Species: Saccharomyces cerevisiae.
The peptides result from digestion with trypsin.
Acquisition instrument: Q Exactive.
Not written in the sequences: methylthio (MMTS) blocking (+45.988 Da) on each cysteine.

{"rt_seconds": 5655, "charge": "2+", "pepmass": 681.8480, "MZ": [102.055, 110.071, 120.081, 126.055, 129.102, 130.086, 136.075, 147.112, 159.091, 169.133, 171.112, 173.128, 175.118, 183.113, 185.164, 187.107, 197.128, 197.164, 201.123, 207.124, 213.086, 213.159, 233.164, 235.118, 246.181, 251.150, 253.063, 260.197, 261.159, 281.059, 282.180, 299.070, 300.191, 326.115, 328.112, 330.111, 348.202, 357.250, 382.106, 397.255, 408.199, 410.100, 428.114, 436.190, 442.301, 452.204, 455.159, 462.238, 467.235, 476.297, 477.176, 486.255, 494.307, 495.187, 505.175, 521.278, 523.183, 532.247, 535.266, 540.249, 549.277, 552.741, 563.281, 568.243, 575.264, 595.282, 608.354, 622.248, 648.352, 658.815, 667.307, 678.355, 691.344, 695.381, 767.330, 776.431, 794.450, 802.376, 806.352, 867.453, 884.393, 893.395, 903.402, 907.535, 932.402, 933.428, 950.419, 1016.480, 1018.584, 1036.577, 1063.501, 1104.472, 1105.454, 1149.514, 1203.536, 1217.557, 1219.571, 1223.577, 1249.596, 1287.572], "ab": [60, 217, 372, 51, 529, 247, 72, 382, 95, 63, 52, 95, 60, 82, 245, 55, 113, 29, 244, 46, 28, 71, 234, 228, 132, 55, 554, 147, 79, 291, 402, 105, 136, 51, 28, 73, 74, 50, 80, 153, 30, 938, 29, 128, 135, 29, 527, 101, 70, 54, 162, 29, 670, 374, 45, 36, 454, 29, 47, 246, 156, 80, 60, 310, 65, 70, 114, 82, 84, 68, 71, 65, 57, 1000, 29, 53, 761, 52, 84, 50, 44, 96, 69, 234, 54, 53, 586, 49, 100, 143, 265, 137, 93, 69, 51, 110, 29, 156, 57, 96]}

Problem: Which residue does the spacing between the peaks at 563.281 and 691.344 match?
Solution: The observed gap, 128.063, agrees with the residue mass of glutamine (Q), 128.059.

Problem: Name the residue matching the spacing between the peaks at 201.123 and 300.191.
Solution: For a gap of 99.068, the match is valine (V), with residue mass 99.068.

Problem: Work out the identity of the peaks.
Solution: 147.11 (y1); 462.24 (y3); 563.28 (y4); 691.34 (y5); 893.40 (y7); 950.42 (y8); 1063.50 (y9); 532.25 (y9++); 1249.60 (y11); 201.12 (b2); 300.19 (b3); 129.10 (y1-H2O); 130.09 (y1-NH3); 932.40 (y8-H2O); 183.11 (b2-H2O); 282.18 (b3-H2O); 173.13 (a2); 102.06 (Imm-E); 159.09 (Imm-W)

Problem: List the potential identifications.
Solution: LSVIGSDQTWEK
P(correct): 99%

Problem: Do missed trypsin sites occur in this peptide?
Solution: No site was missed.

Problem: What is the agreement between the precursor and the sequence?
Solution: Since the calculated m/z is 681.8486, the error works out to -0.9 ppm.

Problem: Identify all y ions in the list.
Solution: y1, y3, y4, y5, y7, y8, y9 and y11.